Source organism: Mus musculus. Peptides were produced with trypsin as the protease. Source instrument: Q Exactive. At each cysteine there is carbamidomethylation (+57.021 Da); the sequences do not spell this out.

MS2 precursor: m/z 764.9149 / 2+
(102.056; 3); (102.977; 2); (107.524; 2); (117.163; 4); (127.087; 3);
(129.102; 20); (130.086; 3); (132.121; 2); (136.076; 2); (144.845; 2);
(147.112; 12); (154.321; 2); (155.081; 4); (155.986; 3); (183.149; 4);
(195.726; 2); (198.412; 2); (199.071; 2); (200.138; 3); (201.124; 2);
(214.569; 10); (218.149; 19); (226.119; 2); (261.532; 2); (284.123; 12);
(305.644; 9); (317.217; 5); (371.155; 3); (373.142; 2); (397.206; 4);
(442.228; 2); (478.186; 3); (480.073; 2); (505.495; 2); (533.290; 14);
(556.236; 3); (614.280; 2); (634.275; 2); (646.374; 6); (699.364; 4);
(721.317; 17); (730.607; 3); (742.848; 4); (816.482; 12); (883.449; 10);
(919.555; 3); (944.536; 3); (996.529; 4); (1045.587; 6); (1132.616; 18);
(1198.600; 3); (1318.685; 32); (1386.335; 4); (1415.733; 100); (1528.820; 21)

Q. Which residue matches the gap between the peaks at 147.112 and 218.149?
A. They sit 71.037 apart, and that matches alanine (A) (residue mass 71.037).

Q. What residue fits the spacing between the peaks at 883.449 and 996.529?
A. It works out to 113.080, which fits leucine or isoleucine (L/I) (residue mass 113.084).

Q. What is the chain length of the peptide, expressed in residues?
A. 14 residues long.

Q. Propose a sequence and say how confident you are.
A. IPGESTQK(ac)LSEVAK
Reliability: very strong

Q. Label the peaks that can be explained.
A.
m/z 102.056: Imm-E
m/z 127.087: int PG-CO
m/z 129.102: y1-H2O+
m/z 130.086: y1-NH3+
m/z 147.112: y1+
m/z 155.081: int PG
m/z 183.149: a2+
m/z 200.138: y2-H2O+
m/z 201.124: y2-NH3+
m/z 218.149: y2+
m/z 284.123: int PGE
m/z 317.217: y3+
m/z 371.155: int PGES
m/z 397.206: b4+
m/z 442.228: b8++
m/z 533.290: y5+
m/z 646.374: y6+
m/z 699.364: y13-H2O++
m/z 816.482: y7+
m/z 883.449: b8+
m/z 944.536: y8+
m/z 996.529: b9+
m/z 1045.587: y9+
m/z 1132.616: y10+
m/z 1318.685: y12+
m/z 1415.733: y13+
m/z 1528.820: prec+

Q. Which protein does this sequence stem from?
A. Omega-amidase NIT2 (Nit2, Q9JHW2), residues 61 to 74.

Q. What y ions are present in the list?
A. y1, y2, y3, y5, y6, y7, y8, y9, y10, y12 and y13.

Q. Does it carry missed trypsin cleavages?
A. Missed cleavages: none.